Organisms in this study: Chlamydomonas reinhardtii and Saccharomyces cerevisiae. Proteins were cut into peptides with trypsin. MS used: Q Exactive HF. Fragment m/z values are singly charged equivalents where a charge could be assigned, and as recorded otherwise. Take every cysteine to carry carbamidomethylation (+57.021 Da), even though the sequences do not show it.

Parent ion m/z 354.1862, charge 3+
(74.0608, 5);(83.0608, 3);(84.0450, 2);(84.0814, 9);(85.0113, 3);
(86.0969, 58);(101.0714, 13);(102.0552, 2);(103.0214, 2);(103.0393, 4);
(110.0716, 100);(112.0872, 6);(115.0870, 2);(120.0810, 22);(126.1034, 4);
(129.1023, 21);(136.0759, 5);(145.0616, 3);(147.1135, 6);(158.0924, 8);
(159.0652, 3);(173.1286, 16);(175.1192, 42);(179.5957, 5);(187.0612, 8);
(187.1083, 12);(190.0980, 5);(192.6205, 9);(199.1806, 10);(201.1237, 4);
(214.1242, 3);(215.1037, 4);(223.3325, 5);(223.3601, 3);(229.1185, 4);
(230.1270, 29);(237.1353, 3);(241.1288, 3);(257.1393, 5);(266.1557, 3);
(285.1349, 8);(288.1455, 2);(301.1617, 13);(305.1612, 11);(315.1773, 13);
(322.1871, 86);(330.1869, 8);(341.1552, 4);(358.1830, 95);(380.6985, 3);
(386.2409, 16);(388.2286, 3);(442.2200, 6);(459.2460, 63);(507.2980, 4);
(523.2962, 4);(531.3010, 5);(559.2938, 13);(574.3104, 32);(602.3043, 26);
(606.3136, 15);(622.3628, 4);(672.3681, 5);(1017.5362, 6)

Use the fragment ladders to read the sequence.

With a charge of 3+, the precursor at m/z 354.1862 amounts to 1059.537 Da as a neutral molecule.

y series from the C-terminal end, starting value H2O + H+ (19.018):
y1 175.1192: +156.1014 = R
y2 322.1871: +147.0679 = F
y3 459.2460: +137.0589 = H
y4 606.3136: +147.0676 = F
MH+ - last y ion: 454.23 = a gap, not read here

b series, read from the N-terminus, beginning at a proton (1.007):
b? 145.0616: +144.0543 = perhaps G + S (order unknown)
b? 301.1617: +156.1001 = R
b? 358.1830: +57.0213 = G
b? 602.3043: +244.1213 = perhaps F + P, or L/I + M (order unknown)
From the final b ion to the whole peptide (MH+ minus water): 440.23 = a gap, not read here

Given the precursor mass, the b ion at 358.1830 and the y ion at 606.3136 break bonds that are 97.05 apart: P

Putting the steps together: (144.0543 Da)RGPFHFR. This is not a full sequence.

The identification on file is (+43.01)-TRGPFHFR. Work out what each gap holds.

144.0543 Da is (+43.01)-T, whose residues add up to 144.053.
Peptide mass: 1059.536 Da (calculated).

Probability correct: 90%
Peak assignments:
y1 175.1192
y2 322.1871
y3 459.2460
y3^2 230.1270
y4 606.3136
y6^2 380.6985
b1 145.0616
b2 301.1617
b3 358.1830
b3^2 179.5957
b5 602.3043
y1-NH3 158.0924
y2-NH3 305.1612
y3-NH3 442.2200
b3-NH3 341.1552
a3 330.1869
a5 574.3104
int. FH-CO 257.1393
int. FH 285.1349
imm. T 74.0608
imm. H 110.0716
imm. R-NH3 112.0872
imm. F 120.0810